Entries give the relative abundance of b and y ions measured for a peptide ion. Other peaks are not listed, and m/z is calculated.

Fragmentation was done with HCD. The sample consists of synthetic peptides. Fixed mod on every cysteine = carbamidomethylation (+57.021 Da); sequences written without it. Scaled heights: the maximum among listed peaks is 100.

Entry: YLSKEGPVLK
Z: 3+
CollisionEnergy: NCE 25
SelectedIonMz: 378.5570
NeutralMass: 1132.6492
Mz: [147.113,228.663,257.173,260.197,277.155,311.166,339.676,359.265,364.187,385.742,388.203,429.258,456.318,485.800,513.340,621.324,642.382,678.346,770.477,857.509,874.467]
rel_int: [16,4,1,13,9,1,1,3,1,21,1,100,5,63,22,1,47,2,7,6,1]
ion: ["y1","y4++","y5++","y2","b2","b5++","b6++","y3","b3","y7++","b7++","y8++","y4","y9++","y5","b5","y6","b6","y7","y8","b8"]

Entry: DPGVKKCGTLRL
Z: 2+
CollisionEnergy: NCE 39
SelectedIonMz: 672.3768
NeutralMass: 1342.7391
Mz: [132.102,213.087,270.108,288.203,369.177,401.287,424.245,488.292,537.826,559.356,566.337,614.863,719.387,847.482,975.577,1074.645,1131.667]
rel_int: [4,34,57,7,7,5,7,26,8,23,18,100,73,93,57,7,16]
ion: ["y1","b2","b3","y2","b4","y3","y7++","y8++","y9++","y5","y10++","y11++","y6","y7","y8","y9","y10"]

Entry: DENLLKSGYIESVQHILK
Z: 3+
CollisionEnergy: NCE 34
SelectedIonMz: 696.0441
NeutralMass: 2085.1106
Mz: [147.113,245.077,260.197,359.120,369.237,373.281,412.753,429.222,472.204,477.274,510.340,533.816,567.295,585.288,638.398,687.375,713.383,737.467,751.422,800.415,807.964,824.499,857.426,857.436,864.506,913.968,921.528,953.541,1020.500,1066.625,1133.584,1262.626,1286.710,1373.742]
rel_int: [50,77,40,100,5,21,15,3,73,13,45,4,5,34,40,8,5,27,34,8,20,94,45,45,9,5,12,95,38,20,7,3,5,14]
ion: ["y1","b2","y2","b3","y6++","y3","y7++","b8++","b4","y8++","y4","y9++","b10++","b5","y5","y12++","b6","y6","y13++","b7","y14++","y7","b15++","b8","y15++","b16++","y16++","y8","b9","y9","b10","b11","y11","y12"]

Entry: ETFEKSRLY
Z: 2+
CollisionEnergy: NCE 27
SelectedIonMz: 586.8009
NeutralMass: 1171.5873
Mz: [182.081,231.098,295.165,333.700,378.166,398.222,439.722,451.266,471.756,496.264,507.209,522.280,538.298,666.393,795.436,878.437,942.504,1043.552]
rel_int: [6,16,7,6,6,8,22,11,100,30,7,65,73,83,75,5,63,2]
ion: ["y1","b2","y2","y5++","b3","y6++","b7++","y3","y7++","b8++","b4","y8++","y4","y5","y6","b7","y7","y8"]

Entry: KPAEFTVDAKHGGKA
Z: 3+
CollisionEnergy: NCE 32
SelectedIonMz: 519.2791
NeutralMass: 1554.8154
Mz: [218.150,332.193,334.696,426.235,469.252,565.801,665.841,669.844,674.351,714.367,783.411,888.446,959.483]
rel_int: [27,29,49,18,63,19,26,38,37,100,31,32,24]
ion: ["y2","y4","y7++","b4","y5","y11++","y13++","b13++","b6","y14++","y8","b8","b9"]

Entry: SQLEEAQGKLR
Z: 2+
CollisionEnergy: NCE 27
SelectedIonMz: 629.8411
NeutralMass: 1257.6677
Mz: [175.119,216.098,288.203,301.193,329.182,401.233,416.298,458.225,465.754,473.319,522.296,586.325,587.267,601.378,658.304,672.415,786.363,801.458,843.384,930.500,971.479,1043.584,1084.563]
rel_int: [11,100,9,1,25,3,2,11,8,20,56,7,5,18,5,34,3,44,1,59,1,62,5]
ion: ["y1","b2","y2","y5++","b3","y7++","y3","b4","y8++","y4","y9++","y10++","b5","y5","b6","y6","b7","y7","b8","y8","b9","y9","b10"]